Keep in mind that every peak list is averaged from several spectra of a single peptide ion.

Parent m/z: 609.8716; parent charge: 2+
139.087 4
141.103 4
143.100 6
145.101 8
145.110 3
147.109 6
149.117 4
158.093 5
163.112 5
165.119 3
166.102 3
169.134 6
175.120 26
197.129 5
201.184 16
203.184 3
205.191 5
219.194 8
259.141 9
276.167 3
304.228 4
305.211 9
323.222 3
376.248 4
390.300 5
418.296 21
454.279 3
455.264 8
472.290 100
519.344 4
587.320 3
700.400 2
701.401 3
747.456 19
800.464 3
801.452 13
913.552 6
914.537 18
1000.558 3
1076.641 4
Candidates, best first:
#1 (itraq8)-ITIDPVTR (confidence 99%)
Modified residues: an iTRAQ 8-plex tag on the N-terminus
Theoretical neutral mass: 1217.7286 Da
Matched intensity: 66%
Species: Escherichia coli
Order not shown by the fragments: P5-V6
Fragment ions: y1-NH3 = 158.093 | int(PV-CO) = 169.134 | y1 = 175.120 | int(PV) = 197.129 | y2-NH3 = 259.141 | y2 = 276.167 | tag ion = 305.211 | a1 = 390.300 | b1 = 418.296 | y4-H2O = 454.279 | y4-NH3 = 455.264 | y4 = 472.290 | b2 = 519.344 | y5 = 587.320 | y6 = 700.400 | b4 = 747.456 | y7 = 801.452

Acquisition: The sample material stems from Escherichia coli. Peptides were fragmented with HCD.